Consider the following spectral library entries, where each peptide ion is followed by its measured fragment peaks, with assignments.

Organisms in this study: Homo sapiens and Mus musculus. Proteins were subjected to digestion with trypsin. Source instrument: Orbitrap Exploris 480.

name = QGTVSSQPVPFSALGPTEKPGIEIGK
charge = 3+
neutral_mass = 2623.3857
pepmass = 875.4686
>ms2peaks
120.080:15 immonium F
129.102:20 y(1)-H2O
169.133:40 internal PV-CO
186.087:26 b(2)
197.128:18 internal PV
204.134:31 y(2)
216.097:22 internal SQ
217.133:27 internal PF-CO
245.128:20 internal PF
269.124:38 b(3)-H2O
270.108:19 b(3)-NH3
287.135:35 b(3)
314.150:23 internal PFS-H2O
317.218:20 y(3)
323.171:26
332.160:24 internal PFS
341.181:37
368.192:19 b(4)-H2O
369.175:24 b(4)-NH3
385.188:22
403.197:27 internal PFSA
438.198:17
446.260:14 y(4)
456.208:22 b(5)-NH3
516.281:21 internal PFSAL
585.332:13
613.343:16 y(12)++
670.314:25 b(7)-H2O
713.418:84 y(7)
841.511:20 y(8)
866.433:28 b(9)-H2O
870.977:100 y(17)++
884.442:16 b(9)
969.038:31 y(19)++
1024.560:19 y(20)-NH3++
1168.655:54 y(11)
1225.676:91 y(12)
1338.762:26 y(13)
1496.829:15 y(15)
1740.951:51 y(17)
How sure: firm